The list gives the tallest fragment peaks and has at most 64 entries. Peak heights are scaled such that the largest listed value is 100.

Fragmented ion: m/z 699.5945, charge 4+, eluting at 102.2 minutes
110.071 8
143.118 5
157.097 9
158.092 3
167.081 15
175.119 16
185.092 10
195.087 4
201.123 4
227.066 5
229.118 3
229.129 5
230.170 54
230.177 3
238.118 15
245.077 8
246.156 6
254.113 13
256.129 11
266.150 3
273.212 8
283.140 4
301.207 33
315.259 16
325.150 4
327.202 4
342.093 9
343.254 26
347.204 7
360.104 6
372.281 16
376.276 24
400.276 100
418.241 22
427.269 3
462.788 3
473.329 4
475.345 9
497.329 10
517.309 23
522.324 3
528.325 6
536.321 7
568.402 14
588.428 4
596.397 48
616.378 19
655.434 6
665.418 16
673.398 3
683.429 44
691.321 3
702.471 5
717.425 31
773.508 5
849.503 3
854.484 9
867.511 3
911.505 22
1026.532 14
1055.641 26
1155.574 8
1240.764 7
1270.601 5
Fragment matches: 175.119 y1, 246.156 y2, 347.204 y3, 418.241 y4, 517.309 y5, 616.378 y6, 717.425 y7, 854.484 y8, 911.505 y9, 1026.532 y10, 1155.574 y11, 1270.601 y12, 301.207 b1, 400.276 b2, 497.329 b3, 596.397 b4, 683.429 b5, 867.511 b7, 158.092 y1-NH3, 229.129 y2-NH3, 691.321 y13-H2O++, 665.418 b5-H2O, 849.503 b7-H2O, 273.212 a1, 372.281 a2, 568.402 a4, 655.434 a5, 157.097 int. SP-CO, 167.081 int. SP-H2O, 185.092 int. SP, 195.087 int. GH, 201.123 int. TV, 227.066 int. ED-H2O, 229.118 int. VE, 238.118 int. PSA-H2O, 245.077 int. ED, 256.129 int. PSA, 342.093 int. EDD-H2O, 360.104 int. EDD, 110.071 imm. H, 230.170 cleaved tag
Best match: (+229.16)-AVPVSPSAVEDDEDEDGHTVVATAR
Match confidence: 99%
PTMs: a TMT 6/10/11-plex tag on the N-terminus
Molecular formula: C114[13C]4H188N31[15N]O46
Calculated monoisotopic mass: 2794.3460 Da
Cleavages seen: 18 of 24
Further peaks fit a co-eluting peptide: (+229.16)-LPGQANLVK(+229.16), 2+, precursor 699.45. Ions: 376.276 y1, 475.345 y2, 588.428 y3, 702.471 y4, 773.508 y5, 1055.641 y8

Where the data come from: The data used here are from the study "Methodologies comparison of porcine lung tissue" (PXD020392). The sample originates from Sus scrofa domesticus. Peptides were generated by digestion with trypsin. The spectra come from Orbitrap Fusion Lumos, and fragmentation was by HCD.